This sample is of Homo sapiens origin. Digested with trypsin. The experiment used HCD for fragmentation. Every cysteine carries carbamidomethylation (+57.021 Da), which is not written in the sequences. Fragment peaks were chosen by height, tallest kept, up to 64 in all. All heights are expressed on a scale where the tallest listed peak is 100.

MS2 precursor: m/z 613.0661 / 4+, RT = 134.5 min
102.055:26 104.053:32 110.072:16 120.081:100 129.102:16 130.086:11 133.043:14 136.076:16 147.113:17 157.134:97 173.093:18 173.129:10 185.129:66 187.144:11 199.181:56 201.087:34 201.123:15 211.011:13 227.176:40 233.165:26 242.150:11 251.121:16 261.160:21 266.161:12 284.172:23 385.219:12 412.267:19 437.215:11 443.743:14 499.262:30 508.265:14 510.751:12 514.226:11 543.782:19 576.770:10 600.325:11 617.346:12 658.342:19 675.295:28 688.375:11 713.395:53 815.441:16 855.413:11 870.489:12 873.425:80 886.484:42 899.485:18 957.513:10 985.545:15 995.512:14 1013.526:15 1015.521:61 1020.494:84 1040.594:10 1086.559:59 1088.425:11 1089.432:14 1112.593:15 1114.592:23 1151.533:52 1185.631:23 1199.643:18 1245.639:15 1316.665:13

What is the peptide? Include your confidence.
1. IAEAFRLPTAEVMFCTLNTHK (99%)

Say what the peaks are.
imm. E	102.06
imm. M	104.05
imm. H	110.07
imm. F	120.08
y1-H2O	129.10
y1-NH3	130.09
imm. C(cam)	133.04
y1	147.11
a2	157.13
internal-TA	173.09
b2	185.13
internal-AE	201.09
y2-H2O	266.16
y2	284.17
y3	385.22
y7++	437.22
y4	499.26
y8++	510.75
b11++	600.33
b6	688.38
y6	713.40
y7-H2O	855.41
y7	873.43
y8	1020.49
y9	1151.53
b11	1199.64

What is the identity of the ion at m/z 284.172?
The m/z 284.172 peak is y2, meaning the last 2 residues (HK), charge 1+.